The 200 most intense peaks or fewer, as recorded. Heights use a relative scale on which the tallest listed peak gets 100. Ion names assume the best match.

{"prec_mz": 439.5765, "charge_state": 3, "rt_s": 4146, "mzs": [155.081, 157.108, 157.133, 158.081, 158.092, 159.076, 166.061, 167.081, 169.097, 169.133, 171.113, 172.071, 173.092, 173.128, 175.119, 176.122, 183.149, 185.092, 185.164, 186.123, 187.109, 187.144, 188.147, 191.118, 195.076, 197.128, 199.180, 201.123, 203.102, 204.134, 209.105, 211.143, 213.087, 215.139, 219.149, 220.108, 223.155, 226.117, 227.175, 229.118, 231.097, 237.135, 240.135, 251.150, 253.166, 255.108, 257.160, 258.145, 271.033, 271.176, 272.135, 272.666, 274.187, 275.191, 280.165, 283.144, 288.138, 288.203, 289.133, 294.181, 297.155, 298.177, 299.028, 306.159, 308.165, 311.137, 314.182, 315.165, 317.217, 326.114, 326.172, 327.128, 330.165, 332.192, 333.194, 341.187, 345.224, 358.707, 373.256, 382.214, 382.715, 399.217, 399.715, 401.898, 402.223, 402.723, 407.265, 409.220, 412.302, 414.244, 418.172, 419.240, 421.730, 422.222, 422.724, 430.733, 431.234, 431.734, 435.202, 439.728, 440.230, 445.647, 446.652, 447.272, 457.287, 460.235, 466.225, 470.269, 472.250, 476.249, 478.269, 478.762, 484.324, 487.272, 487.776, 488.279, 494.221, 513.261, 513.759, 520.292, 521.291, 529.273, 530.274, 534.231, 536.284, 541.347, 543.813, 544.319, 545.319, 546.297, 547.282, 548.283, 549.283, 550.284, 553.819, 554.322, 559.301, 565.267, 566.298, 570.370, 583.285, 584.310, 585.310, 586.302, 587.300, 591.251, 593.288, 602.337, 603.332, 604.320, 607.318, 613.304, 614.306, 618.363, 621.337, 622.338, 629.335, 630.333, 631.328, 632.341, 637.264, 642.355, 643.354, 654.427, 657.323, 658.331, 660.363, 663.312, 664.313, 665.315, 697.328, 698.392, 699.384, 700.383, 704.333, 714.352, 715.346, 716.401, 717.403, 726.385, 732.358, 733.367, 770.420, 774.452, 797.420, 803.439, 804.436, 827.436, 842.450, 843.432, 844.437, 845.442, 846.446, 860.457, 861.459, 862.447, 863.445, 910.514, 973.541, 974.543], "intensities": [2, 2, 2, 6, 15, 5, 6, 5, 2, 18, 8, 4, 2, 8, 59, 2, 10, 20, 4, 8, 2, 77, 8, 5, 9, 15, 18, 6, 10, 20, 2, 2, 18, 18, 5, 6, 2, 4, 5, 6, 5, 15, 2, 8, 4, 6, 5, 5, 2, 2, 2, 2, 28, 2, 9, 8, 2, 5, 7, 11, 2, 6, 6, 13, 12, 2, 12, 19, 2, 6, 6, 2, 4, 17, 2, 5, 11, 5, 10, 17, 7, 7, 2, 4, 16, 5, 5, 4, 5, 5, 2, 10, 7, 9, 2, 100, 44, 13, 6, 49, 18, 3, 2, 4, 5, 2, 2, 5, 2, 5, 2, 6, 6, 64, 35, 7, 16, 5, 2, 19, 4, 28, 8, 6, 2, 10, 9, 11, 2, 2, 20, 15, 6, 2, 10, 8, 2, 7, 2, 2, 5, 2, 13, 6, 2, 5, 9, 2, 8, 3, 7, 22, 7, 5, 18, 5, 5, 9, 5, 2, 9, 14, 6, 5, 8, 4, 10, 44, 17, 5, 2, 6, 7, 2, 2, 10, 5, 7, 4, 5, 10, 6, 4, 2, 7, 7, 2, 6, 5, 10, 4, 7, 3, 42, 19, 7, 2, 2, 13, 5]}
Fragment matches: y2 = 204.134, y3 = 332.192, y5 = 603.332, y6 = 716.401, y6 2+ = 358.707, y7 = 803.439, y7 2+ = 402.223, y8 = 860.457, y8 2+ = 430.733, y9 = 973.541, y9 2+ = 487.272, y10 2+ = 543.813, b2 = 231.097, y2-H2O = 186.123, y2-NH3 = 187.109, y3-H2O = 314.182, y3-NH3 = 315.165, y5-H2O = 585.310, y5-NH3 = 586.302, y6-H2O = 698.392, y6-NH3 = 699.384, y8-H2O = 842.450, y8-NH3 = 843.432, y8-H2O 2+ = 421.730, y8-NH3 2+ = 422.222, y9-H2O 2+ = 478.269, y9-NH3 2+ = 478.762, b2-H2O = 213.087, b3-H2O = 326.172, a2 = 203.102, int. LGS-H2O = 240.135, int. LGS = 258.145, int. GSIR = 414.244, int. SIRD = 472.250, y3 M+1 = 333.194, y7 2+ M+1 = 402.723, y8-NH3 2+ M+1 = 422.724, y8 2+ M+1 = 431.234, y8 2+ M+2 = 431.734, y9 2+ M+1 = 487.776, y9 2+ M+2 = 488.279, y10 2+ M+1 = 544.319, y5-NH3 M+1 = 587.300, y6-NH3 M+1 = 700.383, y6 M+1 = 717.403, y7 M+1 = 804.436, y8-NH3 M+1 = 844.437, y8 M+1 = 861.459, y9 M+1 = 974.543
ID: ETILGSIRDQGK (confidence 99%)
Calculated mass: 1315.7096 Da | Matched intensity: 34% | Backbone bonds with an ion: 8 of 11 | Protein: Small ribosomal subunit protein bS1 (SPOA0306, Q5LKS3) | Neutral mass: 1315.708 Da | Order not fixed by the main ion series: E1-T2, R8-D9, G11-K12
Probably mixed in: IRDNNLVGMMR (3+), giving y1 = 175.119, y2 = 306.159, y4 = 494.221, y5 = 593.288, b5 = 613.304, b6 = 726.385

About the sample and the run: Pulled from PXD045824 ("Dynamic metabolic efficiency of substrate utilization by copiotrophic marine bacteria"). Organisms in this study: Alteromonas macleodii and Ruegeria pomeroyi DSS-3. Conditions of this sample: strain: DSS-3; material: cells; medium: acetate. The proteins were cleaved with trypsin. Instrument used: Orbitrap Fusion.